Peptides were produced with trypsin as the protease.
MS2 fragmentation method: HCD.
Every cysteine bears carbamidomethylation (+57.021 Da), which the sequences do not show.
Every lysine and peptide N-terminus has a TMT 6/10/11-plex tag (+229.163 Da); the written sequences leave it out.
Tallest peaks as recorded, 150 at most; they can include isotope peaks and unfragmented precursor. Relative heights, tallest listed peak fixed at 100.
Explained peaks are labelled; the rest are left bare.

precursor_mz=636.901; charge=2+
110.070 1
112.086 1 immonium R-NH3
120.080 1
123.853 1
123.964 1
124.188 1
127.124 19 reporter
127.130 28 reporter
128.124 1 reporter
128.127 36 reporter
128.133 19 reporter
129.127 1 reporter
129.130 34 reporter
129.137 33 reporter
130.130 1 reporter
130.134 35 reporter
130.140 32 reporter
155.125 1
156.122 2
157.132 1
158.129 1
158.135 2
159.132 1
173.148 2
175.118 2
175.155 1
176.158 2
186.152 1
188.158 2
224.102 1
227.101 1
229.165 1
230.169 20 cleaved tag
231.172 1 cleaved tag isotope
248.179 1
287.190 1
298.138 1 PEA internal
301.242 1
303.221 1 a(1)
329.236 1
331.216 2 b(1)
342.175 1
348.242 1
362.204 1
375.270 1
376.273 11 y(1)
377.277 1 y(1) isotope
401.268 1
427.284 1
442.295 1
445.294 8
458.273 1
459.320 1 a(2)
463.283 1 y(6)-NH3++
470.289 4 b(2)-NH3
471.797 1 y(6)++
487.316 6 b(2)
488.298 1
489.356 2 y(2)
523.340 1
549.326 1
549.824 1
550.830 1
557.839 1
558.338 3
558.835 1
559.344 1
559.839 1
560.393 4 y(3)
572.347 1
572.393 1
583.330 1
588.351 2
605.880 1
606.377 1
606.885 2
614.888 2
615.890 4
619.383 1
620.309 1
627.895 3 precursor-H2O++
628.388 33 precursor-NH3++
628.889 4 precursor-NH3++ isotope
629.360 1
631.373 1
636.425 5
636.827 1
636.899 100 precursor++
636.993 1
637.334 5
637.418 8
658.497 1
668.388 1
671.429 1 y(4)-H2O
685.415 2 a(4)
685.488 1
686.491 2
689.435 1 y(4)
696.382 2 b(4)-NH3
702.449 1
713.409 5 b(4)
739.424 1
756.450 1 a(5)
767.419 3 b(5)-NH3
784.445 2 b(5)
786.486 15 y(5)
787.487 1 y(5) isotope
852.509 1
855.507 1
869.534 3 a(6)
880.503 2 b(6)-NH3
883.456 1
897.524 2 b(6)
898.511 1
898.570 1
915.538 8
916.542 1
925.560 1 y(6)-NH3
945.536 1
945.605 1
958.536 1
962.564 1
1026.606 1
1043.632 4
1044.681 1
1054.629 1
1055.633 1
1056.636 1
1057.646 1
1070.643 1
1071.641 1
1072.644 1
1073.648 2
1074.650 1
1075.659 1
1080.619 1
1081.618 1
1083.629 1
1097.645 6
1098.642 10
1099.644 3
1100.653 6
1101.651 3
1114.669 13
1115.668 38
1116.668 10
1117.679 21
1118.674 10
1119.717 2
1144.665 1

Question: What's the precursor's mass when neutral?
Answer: The neutral mass is 1271.787 Da, from (m/z − 1.00728) × 2.

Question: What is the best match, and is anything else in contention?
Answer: TRPEALK
Match confidence: almost certain

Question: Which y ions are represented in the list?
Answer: y1, y2, y3, y4, y5 and y6.

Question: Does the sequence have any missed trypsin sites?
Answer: Missed sites: 0.